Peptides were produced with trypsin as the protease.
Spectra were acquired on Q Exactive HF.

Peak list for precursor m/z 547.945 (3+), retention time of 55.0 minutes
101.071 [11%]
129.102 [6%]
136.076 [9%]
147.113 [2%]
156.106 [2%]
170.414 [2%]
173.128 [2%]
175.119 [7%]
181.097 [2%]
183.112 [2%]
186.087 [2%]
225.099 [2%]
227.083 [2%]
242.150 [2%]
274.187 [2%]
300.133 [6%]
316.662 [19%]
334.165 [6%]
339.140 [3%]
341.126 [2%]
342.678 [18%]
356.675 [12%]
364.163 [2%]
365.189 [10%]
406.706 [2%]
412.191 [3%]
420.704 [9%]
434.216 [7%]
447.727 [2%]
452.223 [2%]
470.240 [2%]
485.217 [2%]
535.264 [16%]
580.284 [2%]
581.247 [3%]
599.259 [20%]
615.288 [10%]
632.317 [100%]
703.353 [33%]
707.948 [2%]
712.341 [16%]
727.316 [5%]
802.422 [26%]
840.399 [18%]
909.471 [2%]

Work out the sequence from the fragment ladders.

At charge 3+, a precursor m/z of 547.945 gives a neutral mass of 1640.813 Da.

y series, read from the C-terminus, starting from water plus a proton (19.018):
y1 175.119: +156.101 = R
y2 274.187: +99.068 = V
y3 434.216: +160.029 = C(+57.02)
y4 535.264: +101.048 = T
y5 632.317: +97.053 = P
y6 703.353: +71.036 = A
y7 802.422: +99.069 = V
Going from the last y ion to the whole peptide (MH+): 839.40 = a gap (residues unknown)

The b series goes from the N-terminus, and its starting value is a proton (1.007):
b ion 485.217: +484.210 = a gap (residues unknown)
b ion 599.259: +114.042 = N
b ion 712.341: +113.082 = L/I
b ion 840.399: +128.058 = Q

That gives <gap 484.210>NLQVAPTC[+57.0215]VR; these steps do not settle the rest. L stands for leucine or isoleucine, which have the same mass.

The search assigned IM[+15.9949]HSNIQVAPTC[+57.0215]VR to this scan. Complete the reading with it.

IM[+15.9949]HS accounts for the 484.210 gap (calc. 484.210).
Calculated mass 1640.813 Da; observed 1640.813 Da.

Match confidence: 0.99
Identified fragments: 101.071 immonium Q, 175.119 y1, 225.099 internal HS, 242.150 internal IQ, 274.187 y2, 300.133 b5²⁺, 316.662 y5²⁺, 339.140 internal HSN, 356.675 b6²⁺, 412.191 b7-NH3²⁺, 420.704 b7²⁺, 434.216 y3, 452.223 internal HSNI, 470.240 b8²⁺, 485.217 b4, 535.264 y4, 581.247 b5-H2O, 599.259 b5, 615.288 y5-NH3, 632.317 y5, 703.353 y6, 712.341 b6, 802.422 y7, 840.399 b7